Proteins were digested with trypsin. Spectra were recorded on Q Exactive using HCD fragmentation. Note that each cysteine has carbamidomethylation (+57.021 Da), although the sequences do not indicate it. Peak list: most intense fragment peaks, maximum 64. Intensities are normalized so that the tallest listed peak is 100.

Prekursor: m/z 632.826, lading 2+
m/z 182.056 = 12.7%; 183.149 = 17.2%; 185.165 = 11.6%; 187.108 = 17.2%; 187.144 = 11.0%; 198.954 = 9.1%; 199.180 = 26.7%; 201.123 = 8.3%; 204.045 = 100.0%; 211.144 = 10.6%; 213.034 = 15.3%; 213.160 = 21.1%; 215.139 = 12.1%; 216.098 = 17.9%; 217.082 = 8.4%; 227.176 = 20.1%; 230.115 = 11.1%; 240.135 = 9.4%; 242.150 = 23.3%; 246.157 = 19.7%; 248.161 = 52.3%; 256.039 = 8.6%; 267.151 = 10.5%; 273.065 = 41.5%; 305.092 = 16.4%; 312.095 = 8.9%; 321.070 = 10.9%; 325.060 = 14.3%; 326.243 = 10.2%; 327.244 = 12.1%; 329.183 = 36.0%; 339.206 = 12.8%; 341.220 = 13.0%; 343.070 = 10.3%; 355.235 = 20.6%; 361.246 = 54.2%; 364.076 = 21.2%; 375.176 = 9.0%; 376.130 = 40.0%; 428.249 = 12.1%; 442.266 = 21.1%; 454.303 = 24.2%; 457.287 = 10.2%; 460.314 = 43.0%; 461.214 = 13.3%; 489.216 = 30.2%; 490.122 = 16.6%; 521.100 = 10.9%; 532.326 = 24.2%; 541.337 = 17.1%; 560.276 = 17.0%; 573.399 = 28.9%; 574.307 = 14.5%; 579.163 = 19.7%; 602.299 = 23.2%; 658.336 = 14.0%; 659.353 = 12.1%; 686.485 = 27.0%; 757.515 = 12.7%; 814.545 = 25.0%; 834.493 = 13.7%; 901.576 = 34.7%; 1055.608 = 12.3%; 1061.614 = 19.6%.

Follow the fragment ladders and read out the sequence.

The precursor has m/z 632.826 and charge 2+, which gives a neutral mass of 1263.637 Da.

Beginning at water plus a proton (19.018), read the y ions from the C-terminus:
y2 248.161: +229.143 = a gap that fits K + T (order open)
y3 361.246: +113.085 = L/I
y4 460.314: +99.068 = V
y5 573.399: +113.085 = L/I
y6 686.485: +113.086 = L/I
y7 757.515: +71.030 = A
y8 814.545: +57.030 = G
y9 901.576: +87.031 = S
y10 1061.614: +160.038 = C(+57.02)
Remainder from the last y ion to MH+: 203.03 = C(+57.02) with the terminal +43.01

b ladder, read from the N-terminal end, beginning with a proton (1.007):
b1 204.045: +203.038 = C(+57.02) with the terminal +43.01
b2 364.076: +160.031 = C(+57.02)
b 579.163: +215.087 = a gap that fits N + T, or Q + S (order open)

These steps get as far as (carb)-CCSGALLVL<gap 229.143>, leaving the gaps open. Read L as L or I.

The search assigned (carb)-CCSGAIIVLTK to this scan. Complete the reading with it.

229.143 Da is TK, whose residues add up to 229.143.
Its calculated mass is 1263.632 Da, and the precursor gives 1263.637.

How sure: probable, 90%
Ions assigned:
248.161 y2+
361.246 y3+
460.314 y4+
573.399 y5+
686.485 y6+
757.515 y7+
814.545 y8+
901.576 y9+
1061.614 y10+
204.045 b1+
364.076 b2+
579.163 b5+
490.122 b4-H2O+
216.098 int. SGA
242.150 int. GAI
305.092 int. CSG
326.243 int. IIV
329.183 int. SGAI
355.235 int. GAII
376.130 int. CSGA